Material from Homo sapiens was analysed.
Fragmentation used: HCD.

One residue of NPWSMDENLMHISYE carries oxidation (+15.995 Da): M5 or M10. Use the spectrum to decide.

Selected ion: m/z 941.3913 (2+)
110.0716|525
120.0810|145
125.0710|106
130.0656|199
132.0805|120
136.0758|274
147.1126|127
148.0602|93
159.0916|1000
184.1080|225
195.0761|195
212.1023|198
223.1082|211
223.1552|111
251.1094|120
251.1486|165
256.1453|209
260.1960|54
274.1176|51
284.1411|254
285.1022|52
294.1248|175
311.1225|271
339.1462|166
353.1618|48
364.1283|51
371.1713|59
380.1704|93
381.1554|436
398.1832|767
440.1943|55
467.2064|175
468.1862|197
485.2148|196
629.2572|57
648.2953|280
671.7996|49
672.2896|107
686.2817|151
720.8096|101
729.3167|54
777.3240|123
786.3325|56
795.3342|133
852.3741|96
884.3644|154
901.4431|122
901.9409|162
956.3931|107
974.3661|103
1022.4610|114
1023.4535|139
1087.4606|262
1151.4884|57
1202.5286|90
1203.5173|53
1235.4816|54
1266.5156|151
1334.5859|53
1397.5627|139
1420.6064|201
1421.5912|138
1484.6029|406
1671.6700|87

There is a fit between y6+ at 795.3342, b9+ at 1087.4606 and y10+ at 1266.5156 and M10, and none between y6+ at 795.3342, b9+ at 1087.4606 and y10+ at 1266.5156 and M5. Assigned site M10: NPWSMDENLM(+15.99)HISYE.

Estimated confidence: high
Assignments: 159.0916 (imm W), 398.1832 (b3+), 110.0716 (imm H), 381.1554 (b3-NH3+), 1484.6029 (b12+), 648.2953 (y5+), 136.0758 (imm Y), 311.1225 (y2+), 1087.4606 (b9+), 284.1411 (internal PW), 184.1080 (a2+), 256.1453 (internal PW-CO), 1420.6064 (y12-CH4SO+), 212.1023 (b2+), 468.1862 (b4-NH3+), 485.2148 (b4+), 195.0761 (b2-NH3+), 467.2064 (b4-H2O+), 251.1486 (internal HI), 884.3644 (y14++), 686.2817 (b11++), 1266.5156 (y10+), 1397.5627 (y11+), 795.3342 (y6+), 777.3240 (y6-H2O+), 1022.4610 (y8+), 223.1552 (internal HI-CO), 974.3661 (b8+), 852.3741 (y14-CH4SO++), 380.1704 (b3-H2O+), 148.0602 (y1+), 1202.5286 (y10-CH4SO+), 371.1713 (internal PWS), 1151.4884 (y9+), 786.3325 (b13++), 285.1022 (internal M(+15.99)H), 274.1176 (internal WS), 353.1618 (internal PWS-H2O)